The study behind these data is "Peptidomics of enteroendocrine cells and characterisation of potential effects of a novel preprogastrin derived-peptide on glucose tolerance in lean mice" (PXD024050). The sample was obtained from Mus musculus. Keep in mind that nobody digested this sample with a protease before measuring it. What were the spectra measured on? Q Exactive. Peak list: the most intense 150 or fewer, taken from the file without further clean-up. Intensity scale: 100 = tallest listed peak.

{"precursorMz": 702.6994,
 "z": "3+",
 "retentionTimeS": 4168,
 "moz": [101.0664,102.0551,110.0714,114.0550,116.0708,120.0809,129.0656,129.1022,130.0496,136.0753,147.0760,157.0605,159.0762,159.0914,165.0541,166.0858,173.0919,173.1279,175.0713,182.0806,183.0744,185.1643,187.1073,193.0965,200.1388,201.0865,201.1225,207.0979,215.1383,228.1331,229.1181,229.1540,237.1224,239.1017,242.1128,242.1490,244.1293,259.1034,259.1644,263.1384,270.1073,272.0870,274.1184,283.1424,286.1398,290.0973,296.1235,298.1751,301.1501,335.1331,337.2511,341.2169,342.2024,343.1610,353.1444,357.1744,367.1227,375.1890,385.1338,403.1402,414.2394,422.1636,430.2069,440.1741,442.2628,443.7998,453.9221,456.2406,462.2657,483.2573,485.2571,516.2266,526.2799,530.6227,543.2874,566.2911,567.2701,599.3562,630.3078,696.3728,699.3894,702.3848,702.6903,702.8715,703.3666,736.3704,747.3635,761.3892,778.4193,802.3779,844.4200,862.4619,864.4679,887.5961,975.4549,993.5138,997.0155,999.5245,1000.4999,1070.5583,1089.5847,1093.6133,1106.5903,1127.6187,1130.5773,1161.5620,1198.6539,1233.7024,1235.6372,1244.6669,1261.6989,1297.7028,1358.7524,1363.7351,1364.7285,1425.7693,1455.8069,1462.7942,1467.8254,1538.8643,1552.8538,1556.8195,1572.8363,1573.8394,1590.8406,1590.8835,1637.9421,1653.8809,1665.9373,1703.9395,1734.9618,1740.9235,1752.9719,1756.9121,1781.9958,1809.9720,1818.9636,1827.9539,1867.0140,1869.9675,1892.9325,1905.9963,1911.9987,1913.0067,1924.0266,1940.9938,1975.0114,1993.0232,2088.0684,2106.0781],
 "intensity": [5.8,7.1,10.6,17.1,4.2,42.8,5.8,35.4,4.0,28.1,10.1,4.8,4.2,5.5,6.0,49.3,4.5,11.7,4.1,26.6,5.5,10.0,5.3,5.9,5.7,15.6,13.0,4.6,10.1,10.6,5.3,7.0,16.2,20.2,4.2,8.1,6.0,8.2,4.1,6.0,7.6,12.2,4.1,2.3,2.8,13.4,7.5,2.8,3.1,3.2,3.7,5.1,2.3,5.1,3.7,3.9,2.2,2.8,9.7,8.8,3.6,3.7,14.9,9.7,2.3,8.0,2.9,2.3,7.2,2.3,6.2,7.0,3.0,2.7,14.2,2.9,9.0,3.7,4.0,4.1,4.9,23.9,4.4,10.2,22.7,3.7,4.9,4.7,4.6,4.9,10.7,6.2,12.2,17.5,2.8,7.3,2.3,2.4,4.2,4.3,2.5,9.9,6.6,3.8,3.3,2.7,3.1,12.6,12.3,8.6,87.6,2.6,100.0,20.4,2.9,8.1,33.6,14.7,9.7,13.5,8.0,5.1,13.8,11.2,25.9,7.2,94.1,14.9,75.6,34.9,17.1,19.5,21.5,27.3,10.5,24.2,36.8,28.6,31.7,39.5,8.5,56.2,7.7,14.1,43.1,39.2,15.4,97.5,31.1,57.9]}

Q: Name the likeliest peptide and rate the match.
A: (+42.01)-ASSDIQVKELEKRASGQAF
Match confidence: 0.99
Other possibilities: nothing close

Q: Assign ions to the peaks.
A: 102.0551 [Imm-E] | 114.0550 [b1] | 120.0809 [Imm-F] | 166.0858 [y1] | 173.0919 [a2] | 183.0744 [b2-H2O] | 201.0865 [b2] | 237.1224 [y2] | 270.1073 [b3-H2O] | 272.0870 [int(SSD-H2O)] | 290.0973 [int(SSD)] | 341.2169 [int(IQV)] | 357.1744 [int(DIQ)] | 385.1338 [b4-H2O] | 403.1402 [b4] | 456.2406 [int(DIQV)] | 516.2266 [b5] | 736.3704 [y7] | 862.4619 [b16-H2O++] | 864.4679 [y8] | 993.5138 [y9] | 997.0155 [y18++] | 1000.4999 [b9] | 1106.5903 [y10] | 1235.6372 [y11] | 1363.7351 [y12] | 1364.7285 [y12 M+1] | 1462.7942 [y13] | 1572.8363 [y14-H2O] | 1573.8394 [y14-H2O M+1] | 1590.8406 [y14] | 1703.9395 [y15] | 1818.9636 [y16] | 1869.9675 [b17] | 1905.9963 [y17] | 1913.0067 [a18] | 1940.9938 [b18] | 1975.0114 [y18-H2O] | 1993.0232 [y18] | 2106.0781 [parent]

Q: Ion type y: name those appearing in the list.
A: y1, y2, y7, y8, y9, y10, y11, y12, y13, y14, y15, y16, y17 and y18.